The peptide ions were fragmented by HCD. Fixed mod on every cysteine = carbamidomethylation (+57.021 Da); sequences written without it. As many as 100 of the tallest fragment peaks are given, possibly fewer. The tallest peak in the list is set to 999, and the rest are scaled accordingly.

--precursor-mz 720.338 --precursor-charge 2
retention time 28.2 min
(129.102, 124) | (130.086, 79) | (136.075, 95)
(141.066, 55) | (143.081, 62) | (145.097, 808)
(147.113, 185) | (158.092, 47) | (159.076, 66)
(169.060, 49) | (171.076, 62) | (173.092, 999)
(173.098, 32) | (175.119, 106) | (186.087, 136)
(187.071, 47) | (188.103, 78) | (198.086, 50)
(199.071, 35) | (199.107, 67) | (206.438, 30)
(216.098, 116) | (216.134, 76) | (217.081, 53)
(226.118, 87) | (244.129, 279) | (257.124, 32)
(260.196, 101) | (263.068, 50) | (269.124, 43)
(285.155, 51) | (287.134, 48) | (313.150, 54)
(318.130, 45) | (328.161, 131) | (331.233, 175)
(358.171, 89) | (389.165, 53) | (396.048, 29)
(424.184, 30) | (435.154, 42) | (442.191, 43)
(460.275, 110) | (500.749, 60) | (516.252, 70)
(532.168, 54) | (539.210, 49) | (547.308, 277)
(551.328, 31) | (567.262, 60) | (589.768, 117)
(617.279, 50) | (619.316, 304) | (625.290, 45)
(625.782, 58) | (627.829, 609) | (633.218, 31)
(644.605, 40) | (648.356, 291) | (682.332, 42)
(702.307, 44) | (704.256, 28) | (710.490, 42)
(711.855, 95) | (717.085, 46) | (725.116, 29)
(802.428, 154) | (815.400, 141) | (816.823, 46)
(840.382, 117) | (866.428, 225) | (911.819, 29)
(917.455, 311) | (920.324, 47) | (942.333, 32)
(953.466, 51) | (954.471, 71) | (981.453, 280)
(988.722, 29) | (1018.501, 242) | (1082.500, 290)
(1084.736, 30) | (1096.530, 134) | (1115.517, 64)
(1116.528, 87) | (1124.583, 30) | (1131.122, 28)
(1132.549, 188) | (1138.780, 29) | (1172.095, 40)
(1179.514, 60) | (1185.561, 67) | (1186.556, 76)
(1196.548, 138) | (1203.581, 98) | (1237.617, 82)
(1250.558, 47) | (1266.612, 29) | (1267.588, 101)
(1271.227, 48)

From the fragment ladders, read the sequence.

The precursor m/z of 720.338 at charge 2+ translates to a neutral mass of 1438.661 Da.

y series, read from the C-terminus, beginning at water plus a proton (19.018):
y1 147.113: +128.095 = K
y2 260.196: +113.083 = L/I
y3 331.233: +71.037 = A
y4 460.275: +129.042 = E
y5 547.308: +87.033 = S
y6 648.356: +101.048 = T
y8 866.428: +218.072 = maybe A + M(+15.99), or M + S; order not shown
y9 981.453: +115.025 = D
y10 1082.500: +101.047 = T
y11 1196.548: +114.048 = N
y12 1267.588: +71.040 = A
From the final y ion to the whole peptide (MH+): 172.08 = maybe A + T; order not shown

Start at 1.007 (a proton) and follow the b series from the N-terminus:
b2 173.092: +172.085 = maybe A + T; order not shown
b3 244.129: +71.037 = A
b4 358.171: +114.042 = N

These singly charged ions give only part of the sequence: [172.085]ANTD[218.072]TSEALK. L stands for leucine or isoleucine, which have the same mass.

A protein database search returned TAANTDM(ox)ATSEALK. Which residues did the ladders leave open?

172.085: TA, 172.085 by calculation
218.072: M(ox)A, 218.073 by calculation
Calculated mass 1438.661 Da; observed 1438.661 Da.

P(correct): 99%
Fragment annotation: 173.09 b2, 145.10 a2, 917.46 y9-CH4SO, 648.36 y6, 1082.50 y10, 981.45 y9, 244.13 b3, 547.31 y5, 1018.50 y10-CH4SO, 866.43 y8, 1132.55 y11-CH4SO, 147.11 y1, 331.23 y3, 802.43 y8-CH4SO, 1196.55 y11, 186.09 int. AN, 129.10 y1-H2O, 589.77 y11-H2O++, 216.10 int. NT, 460.28 y4, 260.20 y2, 1267.59 y12, 1203.58 y12-CH4SO, 358.17 b4, 226.12 b3-H2O, 130.09 y1-NH3, 188.10 int. NT-CO, 216.13 a3, 143.08 int. AA, 1179.51 y11-NH3, 625.78 y12-NH3++, 389.17 int. ATSE, 217.08 int. TD, 263.07 int. DM(ox), 198.09 int. NT-H2O, 287.13 int. ANT, 1250.56 y12-NH3, 158.09 int. AN-CO, 625.29 y12-H2O++, 318.13 int. TSE, 442.19 b5-NH3, 269.12 int. ANT-H2O, 435.15 int. TDM(ox)A, 199.07 int. TD-H2O, 257.12 int. AAN, 704.26 b7-NH3